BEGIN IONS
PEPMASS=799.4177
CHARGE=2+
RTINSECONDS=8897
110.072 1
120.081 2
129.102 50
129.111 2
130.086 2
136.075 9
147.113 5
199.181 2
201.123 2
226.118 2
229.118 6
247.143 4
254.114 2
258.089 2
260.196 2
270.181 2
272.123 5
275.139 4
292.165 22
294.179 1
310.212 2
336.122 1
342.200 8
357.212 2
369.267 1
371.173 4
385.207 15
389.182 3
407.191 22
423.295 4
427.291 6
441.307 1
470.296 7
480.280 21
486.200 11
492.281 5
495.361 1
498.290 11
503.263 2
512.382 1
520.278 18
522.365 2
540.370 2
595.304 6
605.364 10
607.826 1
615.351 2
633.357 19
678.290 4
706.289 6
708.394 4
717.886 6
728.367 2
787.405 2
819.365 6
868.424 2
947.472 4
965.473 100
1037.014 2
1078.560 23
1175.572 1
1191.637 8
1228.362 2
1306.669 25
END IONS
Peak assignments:
147.11 y1
260.20 y2
480.28 y4
595.30 y5
708.39 y6
868.42 y7
965.47 y8
1078.56 y9
1191.64 y10
1306.67 y11
717.89 y12^2+
292.17 b2
407.19 b3
520.28 b4
633.36 b5
1175.57 b10
129.10 y1-18
130.09 y1-17
947.47 y8-18
275.14 b2-17
389.18 b3-18
615.35 b5-18
492.28 a4
605.36 a5
201.12 DI-28 internal
229.12 DI internal
258.09 PC[+57.0215] internal
342.20 DIL internal
357.21 KDI internal
371.17 LPC[+57.0215] internal
470.30 KDIL internal
486.20 PC[+57.0215]LD internal
706.29 PC[+57.0215]LDGY internal
136.08 imm Y
Call: YKDILPC[+57.0215]LDGYLK, probability 99%
Formula: C74H116N16O21S
Theoretical neutral mass: 1596.8222 Da
Mass error: -0.8 ppm
Matched intensity: 82%
Cleavages seen: 12 of 12
From protein: DNA-dependent protein kinase catalytic subunit (PRKDC, P78527)
Protein's organism: Homo sapiens
Precursor neutral mass: 1596.821 Da
Order not fixed by the main ion series: none

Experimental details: The sample comes from Homo sapiens. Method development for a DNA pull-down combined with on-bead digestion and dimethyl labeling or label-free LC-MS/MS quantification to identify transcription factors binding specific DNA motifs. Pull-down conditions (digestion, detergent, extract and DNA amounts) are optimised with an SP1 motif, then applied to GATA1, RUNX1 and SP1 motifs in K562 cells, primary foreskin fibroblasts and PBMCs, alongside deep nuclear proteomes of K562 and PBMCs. Experimental condition: strain: K562; treatment: none (nuclear proteome); extract: nuclear extract, FASP digest; method: label-free, SAX fractionation; fraction: SAX pH 5. Note that fragmentation was by HCD.